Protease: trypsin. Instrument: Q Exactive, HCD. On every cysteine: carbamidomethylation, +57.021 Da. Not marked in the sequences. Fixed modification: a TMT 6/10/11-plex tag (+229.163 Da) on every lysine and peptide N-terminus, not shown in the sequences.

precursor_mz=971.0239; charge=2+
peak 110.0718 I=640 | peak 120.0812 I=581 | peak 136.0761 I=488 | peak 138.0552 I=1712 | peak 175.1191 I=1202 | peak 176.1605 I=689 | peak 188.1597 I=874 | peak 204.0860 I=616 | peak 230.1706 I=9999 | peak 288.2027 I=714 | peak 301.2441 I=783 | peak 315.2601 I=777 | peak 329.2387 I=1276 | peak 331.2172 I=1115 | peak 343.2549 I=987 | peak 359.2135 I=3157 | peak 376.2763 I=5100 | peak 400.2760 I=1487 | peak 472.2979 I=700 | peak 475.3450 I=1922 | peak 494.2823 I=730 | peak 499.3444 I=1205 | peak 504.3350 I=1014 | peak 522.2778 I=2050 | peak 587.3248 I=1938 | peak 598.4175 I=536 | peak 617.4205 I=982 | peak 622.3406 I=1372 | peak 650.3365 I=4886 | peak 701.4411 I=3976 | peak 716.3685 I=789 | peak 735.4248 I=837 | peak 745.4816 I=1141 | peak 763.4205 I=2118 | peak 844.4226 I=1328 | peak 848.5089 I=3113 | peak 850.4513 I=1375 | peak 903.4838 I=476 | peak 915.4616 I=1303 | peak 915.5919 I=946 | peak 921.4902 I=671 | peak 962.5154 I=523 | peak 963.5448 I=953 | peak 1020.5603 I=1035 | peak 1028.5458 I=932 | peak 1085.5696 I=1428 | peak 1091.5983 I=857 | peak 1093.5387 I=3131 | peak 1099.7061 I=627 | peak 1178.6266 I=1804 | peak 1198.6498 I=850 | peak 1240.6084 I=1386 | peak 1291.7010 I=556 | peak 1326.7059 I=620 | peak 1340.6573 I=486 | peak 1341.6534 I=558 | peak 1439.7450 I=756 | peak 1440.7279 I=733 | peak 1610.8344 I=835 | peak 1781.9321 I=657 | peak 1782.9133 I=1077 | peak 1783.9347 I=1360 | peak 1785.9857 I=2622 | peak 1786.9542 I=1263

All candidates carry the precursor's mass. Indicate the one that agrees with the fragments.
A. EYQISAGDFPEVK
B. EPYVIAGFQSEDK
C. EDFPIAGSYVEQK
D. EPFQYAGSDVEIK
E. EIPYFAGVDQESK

Option A, EYQISAGDFPEVK. Matched b and y ions by option: 17 for A, 2 for B, 3 for C, 2 for D and 3 for E.

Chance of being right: 99%
Assigned peaks: 120.0812 immonium F, 136.0761 immonium Y, 230.1706 intact tag, 331.2172 a1, 359.2135 b1, 376.2763 y1, 475.3450 y2, 494.2823 a2, 522.2778 b2, 622.3406 a3, 650.3365 b3, 701.4411 y4, 735.4248 a4, 763.4205 b4, 848.5089 y5, 850.4513 b5, 903.4838 b6-H2O, 921.4902 b6, 962.5154 p-NH3^2+, 963.5448 y6, 1020.5603 y7, 1091.5983 y8, 1093.5387 b8, 1178.6266 y9, 1240.6084 b9, 1291.7010 y10